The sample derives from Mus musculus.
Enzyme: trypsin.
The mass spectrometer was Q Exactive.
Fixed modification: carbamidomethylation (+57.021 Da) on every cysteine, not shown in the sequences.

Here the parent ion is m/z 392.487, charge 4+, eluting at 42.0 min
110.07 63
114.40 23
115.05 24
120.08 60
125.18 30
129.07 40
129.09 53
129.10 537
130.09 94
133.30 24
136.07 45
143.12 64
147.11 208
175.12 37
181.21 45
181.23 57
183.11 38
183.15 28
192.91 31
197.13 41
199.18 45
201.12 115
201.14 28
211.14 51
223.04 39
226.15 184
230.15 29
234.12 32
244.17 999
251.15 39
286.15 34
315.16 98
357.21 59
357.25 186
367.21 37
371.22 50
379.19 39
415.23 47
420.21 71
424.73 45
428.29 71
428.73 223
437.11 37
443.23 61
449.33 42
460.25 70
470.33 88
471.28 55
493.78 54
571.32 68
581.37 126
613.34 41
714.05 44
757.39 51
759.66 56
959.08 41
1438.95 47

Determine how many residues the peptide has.
Its length is 14 residues.

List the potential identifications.
  KADQKAVDLQILPK (0.99)

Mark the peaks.
244.17 (y2); 129.10 (y1-18); 428.73 (b8^2+); 147.11 (y1); 357.25 (y3); 226.15 (y2-18); 581.37 (y5-17); 315.16 (b3); 130.09 (y1-17); 470.33 (y4); 420.21 (b8-17^2+); 571.32 (b5); 443.23 (b4); 211.14 (internal LP); 371.22 (b7^2+); 183.11 (b2-17); 286.15 (b8^3+); 183.15 (internal LP-28)